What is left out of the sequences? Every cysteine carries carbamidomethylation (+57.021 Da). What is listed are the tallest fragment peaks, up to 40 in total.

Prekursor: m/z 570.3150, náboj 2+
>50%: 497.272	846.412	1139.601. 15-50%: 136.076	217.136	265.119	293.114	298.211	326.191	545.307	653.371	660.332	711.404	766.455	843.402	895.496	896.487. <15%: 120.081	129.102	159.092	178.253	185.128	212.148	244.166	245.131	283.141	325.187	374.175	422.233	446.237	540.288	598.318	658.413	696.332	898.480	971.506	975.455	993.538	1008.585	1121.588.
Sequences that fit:
1. MLEILEQQK[Label:13C(6)15N(2)] (confidence 99%)
Elemental formula: C43[13C]6H86N10[15N]2O16S
Precursor error: +0.6 ppm
Matched intensity: 18%
Bonds covered: 5 of 8
Protein's organism: Homo sapiens
Observed mass: 1138.615 Da
Annotated peaks: a2 = 217.136; y7 = 895.496; y5 = 653.371; y6 = 766.455; b2 = 245.131; b3 = 374.175; y4 = 540.288; y8 = 1008.585

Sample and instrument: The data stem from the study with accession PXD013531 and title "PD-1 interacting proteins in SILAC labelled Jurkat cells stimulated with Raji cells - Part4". Sample: Homo sapiens. The sample: strain: Jurkat T cells with heavy-labelled Raji B cells; material: PD-1-OST affinity-purified complexes from cell lysate; extract: Strep-Tactin affinity purification. Digestion enzyme: trypsin. MS used: Orbitrap Fusion Lumos. Multiply charged fragments may be listed at their singly charged m/z, since the data were charge-deconvoluted.